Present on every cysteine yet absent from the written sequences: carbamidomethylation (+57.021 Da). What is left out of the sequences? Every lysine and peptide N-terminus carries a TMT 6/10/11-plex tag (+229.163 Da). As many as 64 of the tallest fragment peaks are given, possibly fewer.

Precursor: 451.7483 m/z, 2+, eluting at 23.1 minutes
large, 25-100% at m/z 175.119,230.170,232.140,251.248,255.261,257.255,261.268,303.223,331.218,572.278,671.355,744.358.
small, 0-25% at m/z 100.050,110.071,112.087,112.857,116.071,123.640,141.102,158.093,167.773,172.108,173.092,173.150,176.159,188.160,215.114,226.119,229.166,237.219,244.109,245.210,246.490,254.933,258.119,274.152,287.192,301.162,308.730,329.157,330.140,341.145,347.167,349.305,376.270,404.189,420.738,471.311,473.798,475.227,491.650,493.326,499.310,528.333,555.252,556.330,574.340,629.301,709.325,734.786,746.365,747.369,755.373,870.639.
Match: TPAGN(deam)GR (secure)
Modifications: deamidation on N5
Precursor error: +0.0 ppm
Intensity explained: 48%
Bond coverage: 6 of 6
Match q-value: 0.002
Taxon: Mytilus galloprovincialis
Measured neutral mass: 901.482 Da
Stretches of unproven order: none
Peaks accounted for: y2 at 232.140, cleaved tag at 230.170, y6 at 572.278, b1 at 331.218, a1 at 303.223, b5 at 671.355, y1 at 175.119, y1-NH3 at 158.093, b4 at 556.330, y3 at 347.167, y2-NH3 at 215.114, y3-NH3 at 330.140, imm R-NH3 at 112.087, y6-NH3 at 555.252, y4 at 404.189, int. PAGN(deam) at 341.145, y5 at 475.227, y3-H2O at 329.157, b3 at 499.310, int. PAG at 226.119, a4 at 528.333, a3 at 471.311

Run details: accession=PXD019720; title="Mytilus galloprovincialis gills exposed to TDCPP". The sample originates from Mytilus galloprovincialis. Conditions of this sample: run type: fraction series; material: gills; mixed conditions: control, solvent control (acetone) and TDCPP 10 µg/L at 7 and 28 days; extract: high pH reversed-phase peptide fraction; fraction: fraction 1. Digestion of the proteins employed trypsin. Measured on LTQ Orbitrap Elite.